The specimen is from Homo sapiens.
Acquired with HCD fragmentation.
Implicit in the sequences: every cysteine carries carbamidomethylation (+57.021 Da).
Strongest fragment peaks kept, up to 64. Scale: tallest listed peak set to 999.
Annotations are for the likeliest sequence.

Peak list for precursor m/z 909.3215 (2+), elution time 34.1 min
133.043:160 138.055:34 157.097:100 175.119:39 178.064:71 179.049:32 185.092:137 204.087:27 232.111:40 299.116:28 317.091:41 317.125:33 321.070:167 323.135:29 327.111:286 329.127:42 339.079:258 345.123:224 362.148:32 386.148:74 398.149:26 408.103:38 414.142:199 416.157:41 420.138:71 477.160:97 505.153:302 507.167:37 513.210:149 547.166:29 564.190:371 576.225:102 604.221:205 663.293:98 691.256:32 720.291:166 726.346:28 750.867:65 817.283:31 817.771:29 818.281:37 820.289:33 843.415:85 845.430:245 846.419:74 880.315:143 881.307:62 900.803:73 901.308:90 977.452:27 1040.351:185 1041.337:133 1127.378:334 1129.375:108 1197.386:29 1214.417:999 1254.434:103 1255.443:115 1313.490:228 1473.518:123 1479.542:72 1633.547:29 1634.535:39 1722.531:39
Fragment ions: y1 = 179.05; y2 = 339.08; y4 = 564.19; y5 = 720.29; y6 = 880.32; y7 = 1040.35; y8 = 1127.38; y9 = 1214.42; y10 = 1313.49; y11 = 1473.52; y12 = 1633.55; y12++ = 817.28; b2 = 185.09; b3 = 345.12; b4 = 505.15; b5 = 604.22; b6 = 691.26; b10 = 1254.43; b13++ = 820.29; y2-H2O = 321.07; y4-NH3 = 547.17; y9-NH3 = 1197.39; b3-H2O = 327.11; a2 = 157.10; a3 = 317.13; a4 = 477.16; a5 = 576.23; p-NH3++ = 900.80; PQC internal = 386.15; SCC internal = 408.10; CCV internal = 420.14; SCCV internal = 507.17; imm. C(cam) = 133.04; p-NH3++ isotope = 901.31; b10 isotope = 1255.44
Sequence: PSCCVSSCCRPQCC - secure, 99%
Modified residues: only the fixed ones
Mass error: +2.4 ppm
Backbone bonds with an ion: 11 of 13
Measured neutral mass: 1816.628 Da
Stretches of unproven order: P1-S2, P11-Q12